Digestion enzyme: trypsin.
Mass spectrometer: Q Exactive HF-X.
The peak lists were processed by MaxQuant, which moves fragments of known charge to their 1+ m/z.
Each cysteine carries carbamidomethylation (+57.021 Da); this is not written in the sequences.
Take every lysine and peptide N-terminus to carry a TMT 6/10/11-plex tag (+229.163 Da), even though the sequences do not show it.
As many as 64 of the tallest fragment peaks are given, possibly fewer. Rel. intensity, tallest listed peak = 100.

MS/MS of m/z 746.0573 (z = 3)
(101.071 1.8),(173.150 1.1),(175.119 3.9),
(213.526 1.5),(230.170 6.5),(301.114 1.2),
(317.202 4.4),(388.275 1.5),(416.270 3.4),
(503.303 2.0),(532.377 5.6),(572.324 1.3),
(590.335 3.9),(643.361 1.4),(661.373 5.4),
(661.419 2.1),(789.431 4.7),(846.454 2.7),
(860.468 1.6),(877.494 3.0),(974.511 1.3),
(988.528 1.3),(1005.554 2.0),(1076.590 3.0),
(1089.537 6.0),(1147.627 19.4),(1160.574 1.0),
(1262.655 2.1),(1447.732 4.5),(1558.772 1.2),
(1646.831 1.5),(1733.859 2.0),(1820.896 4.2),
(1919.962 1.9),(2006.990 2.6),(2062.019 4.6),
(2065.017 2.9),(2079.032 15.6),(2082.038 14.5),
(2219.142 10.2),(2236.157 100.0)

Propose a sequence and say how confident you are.
SVSSAQGQDAAQSEEKR [99%]

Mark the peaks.
175.119,y1
532.377,y2
661.419,y3
877.494,y5
1005.554,y6
1076.590,y7
1147.627,y8
1262.655,y9
1447.732,y11
1646.831,y13
1733.859,y14
1820.896,y15
1919.962,y16
317.202,b1
416.270,b2
503.303,b3
590.335,b4
661.373,b5
789.431,b6
846.454,b7
974.511,b8
1089.537,b9
1160.574,b10
860.468,y5-17
988.528,y6-17
1558.772,y12-17
572.324,b4-18
643.361,b5-18
388.275,a2
2236.157,prec
301.114,int(GQD)
101.071,Q immonium
230.170,tag ion

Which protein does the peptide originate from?
Cornulin (CRNN, Q9UBG3), residues 463 to 479.

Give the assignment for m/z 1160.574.
It is b10 at m/z 1160.574: the first 10 residues (SVSSAQGQDA), charge 1+.

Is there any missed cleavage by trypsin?
1 found, after K16.

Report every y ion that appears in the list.
y1, y2, y3, y5, y6, y7, y8, y9, y11, y13, y14, y15 and y16.